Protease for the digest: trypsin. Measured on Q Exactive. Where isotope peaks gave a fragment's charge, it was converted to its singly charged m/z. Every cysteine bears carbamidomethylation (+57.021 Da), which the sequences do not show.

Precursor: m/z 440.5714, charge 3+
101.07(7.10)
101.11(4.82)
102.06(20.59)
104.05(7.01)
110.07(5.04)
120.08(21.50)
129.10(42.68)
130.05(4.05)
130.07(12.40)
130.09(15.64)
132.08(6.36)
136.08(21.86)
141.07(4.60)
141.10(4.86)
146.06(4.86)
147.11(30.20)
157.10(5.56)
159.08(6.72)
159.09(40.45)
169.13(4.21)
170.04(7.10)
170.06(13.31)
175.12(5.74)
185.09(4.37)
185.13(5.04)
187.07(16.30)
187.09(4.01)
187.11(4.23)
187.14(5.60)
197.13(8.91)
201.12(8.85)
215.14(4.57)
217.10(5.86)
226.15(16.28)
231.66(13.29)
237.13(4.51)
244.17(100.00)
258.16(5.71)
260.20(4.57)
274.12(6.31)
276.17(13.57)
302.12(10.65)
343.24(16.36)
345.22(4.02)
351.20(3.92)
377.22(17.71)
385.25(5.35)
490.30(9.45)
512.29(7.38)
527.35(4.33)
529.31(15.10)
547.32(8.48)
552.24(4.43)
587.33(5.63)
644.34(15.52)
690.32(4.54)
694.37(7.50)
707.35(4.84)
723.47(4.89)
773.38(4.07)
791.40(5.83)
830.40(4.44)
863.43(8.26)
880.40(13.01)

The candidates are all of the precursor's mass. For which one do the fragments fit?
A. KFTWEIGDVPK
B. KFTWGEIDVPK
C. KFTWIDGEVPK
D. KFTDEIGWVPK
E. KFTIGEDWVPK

Choice E (KFTIGEDWVPK). For the b and y ions, the match counts are 5 for A, 5 for B, 7 for C, 7 for D and 12 for E.

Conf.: 99%
Ions assigned:
147.11  y1
244.17  y2
343.24  y3
529.31  y4
644.34  y5
773.38  y6
830.40  y7
276.17  b2
377.22  b3
490.30  b4
547.32  b5
791.40  b7
129.10  y1-H2O
130.09  y1-NH3
226.15  y2-H2O
512.29  y4-NH3
258.16  b2-H2O
101.11  a1
159.08  internal GE-CO
169.13  internal VP-CO
187.07  internal GE
187.14  internal TI-CO
197.13  internal VP
215.14  internal TI
274.12  internal DW-CO
302.12  internal DW
102.06  imm E
120.08  imm F
159.09  imm W